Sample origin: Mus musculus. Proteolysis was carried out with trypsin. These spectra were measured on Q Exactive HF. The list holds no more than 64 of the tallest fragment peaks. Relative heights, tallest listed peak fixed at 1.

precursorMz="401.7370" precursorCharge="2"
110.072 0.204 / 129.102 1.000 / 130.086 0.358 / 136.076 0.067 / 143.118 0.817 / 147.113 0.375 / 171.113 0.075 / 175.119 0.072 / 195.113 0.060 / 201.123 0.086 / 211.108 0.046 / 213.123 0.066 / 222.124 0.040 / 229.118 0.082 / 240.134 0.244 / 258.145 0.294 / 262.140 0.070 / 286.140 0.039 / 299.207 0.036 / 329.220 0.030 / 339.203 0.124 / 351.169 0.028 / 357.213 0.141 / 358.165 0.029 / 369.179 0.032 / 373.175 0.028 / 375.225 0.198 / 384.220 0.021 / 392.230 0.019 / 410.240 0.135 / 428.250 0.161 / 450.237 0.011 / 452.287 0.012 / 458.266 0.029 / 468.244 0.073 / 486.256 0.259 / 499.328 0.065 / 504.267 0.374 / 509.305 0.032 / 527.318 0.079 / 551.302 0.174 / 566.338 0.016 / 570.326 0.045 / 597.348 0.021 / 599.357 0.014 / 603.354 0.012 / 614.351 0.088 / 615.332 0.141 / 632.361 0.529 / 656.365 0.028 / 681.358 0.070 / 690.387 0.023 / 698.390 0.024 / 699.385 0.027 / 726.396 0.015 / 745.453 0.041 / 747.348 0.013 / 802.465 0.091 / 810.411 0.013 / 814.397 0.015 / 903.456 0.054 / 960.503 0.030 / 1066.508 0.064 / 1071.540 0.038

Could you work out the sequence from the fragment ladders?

The precursor is at m/z 401.7370, its charge is 2+, and its neutral mass is 801.459 Da.

For the y series, read from the C-terminus and start from water plus a proton (19.018):
y1 147.113: +128.095 = K
y3 375.225: +228.112 = a mass that would fit D + L/I, or E + V, or M + P
y4 504.267: +129.042 = E
y5 632.361: +128.094 = K
y6 745.453: +113.092 = L/I
End of the y ladder to MH+: 57.01 = G

b ions in order from the N-terminus, measured from a proton (1.007):
b2 171.113: +170.106 = a mass that would fit A + V, or G + L/I
b3 299.207: +128.094 = K
b4 428.250: +129.043 = E
b5 527.318: +99.068 = V
b6 656.365: +129.047 = E
Beyond the last b ion, up to the whole peptide (MH+, less water): 128.09 = K

Assigned peptide GLKEVEK, theoretical mass 801.460 Da. The ladders do not distinguish L from I.

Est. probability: 0.99
Ion assignments:
129.102,y(1)-H2O
130.086,y(1)-NH3
143.118,a(2)
147.113,y(1)
171.113,b(2)
201.123,int EV-CO
211.108,int EV-H2O
229.118,int EV
258.145,y(2)-H2O
299.207,b(3)
357.213,y(3)-H2O
375.225,y(3)
410.240,b(4)-H2O
428.250,b(4)
486.256,y(4)-H2O
499.328,a(5)
504.267,y(4)
509.305,b(5)-H2O
527.318,b(5)
614.351,y(5)-H2O
615.332,y(5)-NH3
632.361,y(5)
656.365,b(6)
745.453,y(6)
802.465,precursor